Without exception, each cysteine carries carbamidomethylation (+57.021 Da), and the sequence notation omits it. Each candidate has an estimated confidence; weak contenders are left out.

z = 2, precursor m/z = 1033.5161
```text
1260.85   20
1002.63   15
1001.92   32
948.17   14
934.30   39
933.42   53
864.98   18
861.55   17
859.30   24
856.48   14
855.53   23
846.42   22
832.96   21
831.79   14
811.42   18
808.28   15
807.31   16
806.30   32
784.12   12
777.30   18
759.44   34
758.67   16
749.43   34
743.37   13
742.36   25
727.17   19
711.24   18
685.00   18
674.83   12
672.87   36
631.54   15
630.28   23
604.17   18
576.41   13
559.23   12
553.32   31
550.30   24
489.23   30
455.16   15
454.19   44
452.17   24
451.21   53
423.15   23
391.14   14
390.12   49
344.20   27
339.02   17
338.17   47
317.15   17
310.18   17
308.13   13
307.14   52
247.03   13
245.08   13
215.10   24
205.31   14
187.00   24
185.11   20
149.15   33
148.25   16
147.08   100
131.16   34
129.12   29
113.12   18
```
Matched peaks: y1-H2O 129.12, y1 147.08, y2 307.14, a3 310.18, b3 338.17, b4 451.21, y3 454.19, y3 isotope 455.16, b5 550.30, y4 553.32, y10^2+ 604.17, y11^2+ 672.87, y6 749.43, y7 806.30, y7 isotope 807.31, b8 859.30, y15^2+ 864.98
Sequence: [Gln->pyro-Glu]-QLILVGDHCQLGPVVM[Oxidation]CK
Estimated probability: 99%
Modified residues: cyclisation to pyroglutamate on the N-terminus and oxidation on M16; Elemental formula: C89H148N24O26S3; Theoretical neutral mass: 2065.0159 Da; Precursor error: +0.9 ppm; Matched intensity: 37%; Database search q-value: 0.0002; Organism: Mus musculus; Observed mass: 2065.018 Da

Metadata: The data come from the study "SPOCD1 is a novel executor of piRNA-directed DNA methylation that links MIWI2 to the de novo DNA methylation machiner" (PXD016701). Biological source: Mus musculus. The sample: material: foetal testis; time: embryonic day 16.5; genotype: wild type; treatment: benzonase; extract: anti-HA immunoprecipitation. The protease here was trypsin. MS/MS on Orbitrap Fusion Lumos, fragmentation by HCD. Fragment tolerance: 0.5 m/z.